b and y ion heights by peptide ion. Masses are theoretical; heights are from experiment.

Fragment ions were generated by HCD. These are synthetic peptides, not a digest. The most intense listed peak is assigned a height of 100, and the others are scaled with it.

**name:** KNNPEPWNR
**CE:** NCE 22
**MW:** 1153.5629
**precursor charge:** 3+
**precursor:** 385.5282
[175.119, 2.00] [y1+];
[227.624, 1.00] [b4++];
[243.145, 2.00] [b2+];
[286.651, 29.00] [y4++];
[289.162, 5.00] [y2+];
[292.145, 4.00] [b5++];
[357.188, 29.00] [b3+];
[454.241, 22.00] [b4+];
[475.241, 9.00] [y3+];
[572.294, 100.00] [y4+];
[583.283, 8.00] [b5+]

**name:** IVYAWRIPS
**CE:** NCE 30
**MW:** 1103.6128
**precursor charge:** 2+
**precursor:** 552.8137
[106.050, 4.00] [y1+];
[203.103, 18.99] [y2+];
[213.160, 35.01] [b2+];
[316.187, 1.00] [y3+];
[376.223, 5.00] [b3+];
[395.224, 2.00] [b6++];
[446.737, 5.00] [y7++];
[447.260, 3.00] [b4+];
[472.288, 6.00] [y4+];
[633.340, 1.00] [b5+];
[658.367, 27.00] [y5+];
[729.404, 28.00] [y6+];
[892.468, 100.00] [y7+];
[902.525, 6.00] [b7+];
[991.536, 8.00] [y8+]

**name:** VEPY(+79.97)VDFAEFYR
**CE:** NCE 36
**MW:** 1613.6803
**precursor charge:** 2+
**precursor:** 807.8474
[175.119, 27.00] [y1+];
[229.118, 11.00] [b2+];
[338.182, 7.00] [y2+];
[485.251, 21.00] [y3+];
[614.293, 18.01] [y4+];
[685.330, 25.00] [y5+];
[693.792, 100.00] [y10++];
[832.399, 66.99] [y6+];
[947.426, 60.99] [y7+];
[1046.494, 56.01] [y8+];
[1289.524, 28.00] [y9+];
[1386.577, 18.01] [y10+]

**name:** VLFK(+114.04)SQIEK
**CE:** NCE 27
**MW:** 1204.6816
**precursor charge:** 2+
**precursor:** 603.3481
[147.113, 40.99] [y1+];
[213.160, 43.99] [b2+];
[276.155, 16.00] [y2+];
[360.228, 5.00] [b3+];
[389.239, 14.00] [y3+];
[497.272, 83.98] [y7++];
[517.298, 16.00] [y4+];
[553.814, 40.99] [y8++];
[602.366, 12.00] [b4+];
[604.330, 49.00] [y5+];
[817.457, 12.00] [b6+];
[846.468, 46.00] [y6+];
[930.541, 8.00] [b7+];
[993.536, 100.00] [y7+];
[1059.583, 17.00] [b8+];
[1106.620, 8.00] [y8+]

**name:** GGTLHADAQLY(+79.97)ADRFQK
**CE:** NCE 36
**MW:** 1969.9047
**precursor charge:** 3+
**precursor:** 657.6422
[115.050, 3.00] [b2+];
[147.113, 58.98] [y1+];
[216.098, 58.01] [b3+];
[275.171, 8.00] [y2+];
[289.674, 20.00] [y4++];
[329.182, 4.00] [b4+];
[362.175, 15.00] [b8++];
[382.706, 8.00] [y6++];
[422.240, 6.00] [y3+];
[426.204, 5.00] [b9++];
[466.241, 41.99] [b5+];
[504.221, 8.00] [y7++];
[537.278, 37.01] [b6+];
[560.763, 24.00] [y8++];
[578.341, 47.00] [y4+];
[652.305, 48.00] [b7+];
[660.311, 18.99] [y10++];
[693.368, 27.00] [y5+];
[717.824, 15.00] [y11++];
[723.342, 75.00] [b8+];
[753.343, 26.00] [y12++];
[764.405, 85.01] [y6+];
[775.343, 15.00] [b14++];
[821.872, 22.00] [y13++];
[848.878, 6.00] [b15++];
[851.401, 100.00] [b9+];
[964.485, 21.00] [b10+];
[1007.435, 93.02] [y7+];
[1120.519, 41.99] [y8+];
[1434.641, 5.00] [y11+]

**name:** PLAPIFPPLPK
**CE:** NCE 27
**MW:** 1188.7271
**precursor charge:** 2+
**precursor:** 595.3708
[211.144, 50.00] [b2+];
[244.166, 15.00] [y2+];
[282.181, 62.01] [b3+];
[379.234, 2.00] [b4+];
[454.302, 1.00] [y4+];
[454.784, 34.01] [y8++];
[490.302, 23.00] [y9++];
[492.318, 3.00] [b5+];
[551.355, 25.00] [y5+];
[639.386, 8.00] [b6+];
[698.424, 16.00] [y6+];
[736.439, 3.00] [b7+];
[811.508, 7.00] [y7+];
[908.560, 100.00] [y8+];
[946.576, 8.00] [b9+];
[979.598, 41.99] [y9+];
[1092.682, 7.00] [y10+]